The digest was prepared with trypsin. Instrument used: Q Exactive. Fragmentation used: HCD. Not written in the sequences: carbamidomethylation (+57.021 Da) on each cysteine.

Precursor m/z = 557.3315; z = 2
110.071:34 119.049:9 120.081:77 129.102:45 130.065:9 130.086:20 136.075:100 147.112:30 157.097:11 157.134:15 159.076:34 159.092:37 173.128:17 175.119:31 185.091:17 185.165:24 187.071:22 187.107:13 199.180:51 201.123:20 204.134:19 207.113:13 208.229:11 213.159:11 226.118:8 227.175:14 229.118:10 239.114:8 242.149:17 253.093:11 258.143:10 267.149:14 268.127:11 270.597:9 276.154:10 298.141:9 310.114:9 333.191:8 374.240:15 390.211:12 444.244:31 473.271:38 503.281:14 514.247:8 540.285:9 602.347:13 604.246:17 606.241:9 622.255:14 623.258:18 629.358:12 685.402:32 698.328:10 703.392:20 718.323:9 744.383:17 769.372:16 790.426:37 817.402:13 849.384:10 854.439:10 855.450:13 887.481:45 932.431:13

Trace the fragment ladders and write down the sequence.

The precursor at m/z 557.3315, charge 2+, has a neutral mass of 1112.648 Da.

Reading from the C-terminal end, the y series starts at water plus a proton (19.018):
y1 147.112: +128.094 = K
y2 204.134: +57.022 = G
y4 374.240: +170.106 = a gap consistent with A + V, or G + L/I
y5 503.281: +129.041 = E
y6 602.347: +99.066 = V
y7 703.392: +101.045 = T
y8 790.426: +87.034 = S
y9 887.481: +97.055 = P
Last y ion to whole peptide (MH+): 226.17 = tentatively L/I + L/I

From these steps alone: [226.17]PSTVE[170.106]GK.

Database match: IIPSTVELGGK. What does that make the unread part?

II weighs 226.168, for the gap of 226.17.
LG weighs 170.106, for the gap of 170.106.
Calculated mass 1112.644 Da; observed 1112.648 Da.

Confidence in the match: almost certain, 99%
What each peak is:
147.112  y1
204.134  y2
374.240  y4
503.281  y5
602.347  y6
703.392  y7
790.426  y8
887.481  y9
444.244  y9^2
227.175  b2
129.102  y1-18
130.086  y1-17
187.107  y2-17
199.180  a2
514.247  int(PSTVE)